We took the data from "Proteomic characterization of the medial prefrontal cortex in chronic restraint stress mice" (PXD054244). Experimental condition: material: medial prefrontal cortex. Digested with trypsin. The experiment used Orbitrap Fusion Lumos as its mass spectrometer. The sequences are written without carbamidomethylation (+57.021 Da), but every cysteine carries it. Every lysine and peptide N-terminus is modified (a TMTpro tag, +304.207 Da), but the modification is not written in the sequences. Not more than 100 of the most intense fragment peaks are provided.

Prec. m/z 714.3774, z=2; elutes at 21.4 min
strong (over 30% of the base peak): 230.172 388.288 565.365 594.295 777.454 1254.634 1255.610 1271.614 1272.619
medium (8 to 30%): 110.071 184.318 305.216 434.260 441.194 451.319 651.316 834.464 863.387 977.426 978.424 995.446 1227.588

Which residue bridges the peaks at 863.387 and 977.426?
The spacing comes out at 114.039. That corresponds to asparagine (N), residue mass 114.043.

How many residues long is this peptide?
Number of residues: 7.

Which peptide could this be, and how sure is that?
ECGPDNK (0.99)

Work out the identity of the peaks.
y2 565.37, b2 594.30, y4 777.45, b5 863.39, cleaved tag 305.22, b3 651.32, y1 451.32, b6 isotope 978.42, y5 834.46, b6 977.43, b1 434.26

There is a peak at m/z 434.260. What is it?
The peak at m/z 434.260 comes from b1, that is, the first residue (E), charge 1+.

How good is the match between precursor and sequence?
The mass error is +2.2 ppm, as the calculated m/z is 714.3759.

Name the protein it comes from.
Integrin alpha-3 (Itga3, Q62470), residues 615 to 621.

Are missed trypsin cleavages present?
No missed cleavages.